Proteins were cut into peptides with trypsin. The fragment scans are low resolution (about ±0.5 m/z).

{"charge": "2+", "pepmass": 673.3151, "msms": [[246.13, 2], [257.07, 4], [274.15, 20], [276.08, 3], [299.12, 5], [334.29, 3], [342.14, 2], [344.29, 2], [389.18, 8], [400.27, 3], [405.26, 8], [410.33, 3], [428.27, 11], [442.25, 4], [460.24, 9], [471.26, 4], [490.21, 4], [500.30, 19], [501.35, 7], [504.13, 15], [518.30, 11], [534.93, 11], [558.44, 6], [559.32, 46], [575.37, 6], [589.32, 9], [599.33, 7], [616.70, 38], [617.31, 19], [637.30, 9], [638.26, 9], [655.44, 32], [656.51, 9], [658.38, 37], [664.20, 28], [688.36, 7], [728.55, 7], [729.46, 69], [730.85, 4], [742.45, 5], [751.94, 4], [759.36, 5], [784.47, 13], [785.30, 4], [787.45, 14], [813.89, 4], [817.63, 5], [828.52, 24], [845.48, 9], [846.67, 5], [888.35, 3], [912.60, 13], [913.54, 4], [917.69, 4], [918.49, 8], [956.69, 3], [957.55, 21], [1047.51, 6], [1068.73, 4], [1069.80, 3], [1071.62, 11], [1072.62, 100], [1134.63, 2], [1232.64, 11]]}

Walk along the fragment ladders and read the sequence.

For the precursor at m/z 673.3151 in charge state 2+, the neutral mass is 1344.616 Da.

y ions in order from the C-terminus, measured from water plus a proton (19.018):
y ion 299.12: +280.10 = an unassigned stretch
y ion 428.27: +129.15 = E
y ion 559.32: +131.05 = M
y ion 658.38: +99.06 = V
y ion 729.46: +71.08 = A
y ion 828.52: +99.06 = V
y ion 957.55: +129.03 = E
y ion 1072.62: +115.07 = D
y ion 1232.64: +160.02 = C(+57.02)
Whole peptide (MH+) minus the last y ion: 112.98 = L/I

In the b series, reading runs from the N-terminus and begins at a proton (1.007):
b2 274.15: +273.14 = possibly C(+57.02) + L/I, or S + W
b3 389.18: +115.03 = D
b4 518.30: +129.12 = E
b5 617.31: +99.01 = V
b6 688.36: +71.05 = A
b7 787.45: +99.09 = V
b8 918.49: +131.04 = M
b9 1047.51: +129.02 = E
b10 1134.63: +87.12 = S
Step from the last b ion to MH+ less water: 192.98 = an unassigned stretch

That gives LC(+57.02)DEVAVMES{192.98}; these steps do not settle the rest. Each L may be isoleucine.

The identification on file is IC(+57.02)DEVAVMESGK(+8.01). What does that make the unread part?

The gap of 192.98 is GK(+8.01), calculated 193.131.
The peptide's calculated mass is 1344.614 Da.

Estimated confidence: almost certain, 99%
Matched peaks: 299.12: y3 | 428.27: y4 | 559.32: y5 | 658.38: y6 | 729.46: y7 | 828.52: y8 | 957.55: y9 | 1072.62: y10 | 1232.64: y11 | 616.70: y11^2 | 274.15: b2 | 389.18: b3 | 518.30: b4 | 617.31: b5 | 688.36: b6 | 787.45: b7 | 918.49: b8 | 1047.51: b9 | 1134.63: b10 | 410.33: y4-H2O | 500.30: b4-H2O | 599.33: b5-H2O | 246.13: a2 | 490.21: a4 | 589.32: a5 | 664.20: p-H2O^2 | 501.35: b4-H2O isotope